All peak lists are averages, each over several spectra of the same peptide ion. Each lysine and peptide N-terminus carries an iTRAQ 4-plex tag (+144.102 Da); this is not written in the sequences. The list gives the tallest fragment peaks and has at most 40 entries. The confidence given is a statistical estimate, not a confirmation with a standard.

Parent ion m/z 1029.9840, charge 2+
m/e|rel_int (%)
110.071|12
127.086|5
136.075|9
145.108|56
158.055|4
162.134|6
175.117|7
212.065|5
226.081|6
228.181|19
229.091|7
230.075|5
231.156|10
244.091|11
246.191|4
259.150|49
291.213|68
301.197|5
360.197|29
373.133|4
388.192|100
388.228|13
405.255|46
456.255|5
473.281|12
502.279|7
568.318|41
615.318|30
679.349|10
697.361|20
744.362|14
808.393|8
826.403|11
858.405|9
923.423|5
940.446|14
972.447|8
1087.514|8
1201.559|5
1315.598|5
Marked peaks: 291.213 (y1); 405.255 (y2); 568.318 (y3); 697.361 (y4); 826.403 (y5); 940.446 (y6); 1087.514 (y7); 1201.559 (y8); 1315.598 (y9); 259.150 (b1); 388.192 (b2); 615.318 (b4); 744.362 (b5); 858.405 (b6); 972.447 (b7); 388.228 (y2-NH3); 679.349 (y4-H2O); 808.393 (y5-H2O); 923.423 (y6-NH3); 231.156 (a1); 360.197 (a2); 473.281 (a3); 226.081 (NE-H2O internal); 229.091 (NN internal); 244.091 (NE internal); 373.133 (NEE internal); 136.075 (immonium Y); 145.108 (intact tag)
ID: NEINENNFNEEYNK
Probability correct: 99%
Lower-ranked matches: n/a
Modifications: only the fixed ones
Elemental formula: C82[13C]6H131N23[15N]2O32
Explained intensity: 88%
Bonds covered: 12 of 13
Order not shown by the fragments: I3-N4

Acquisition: The biological source of the sample is Plasmodium falciparum. Peptide fragmentation: HCD.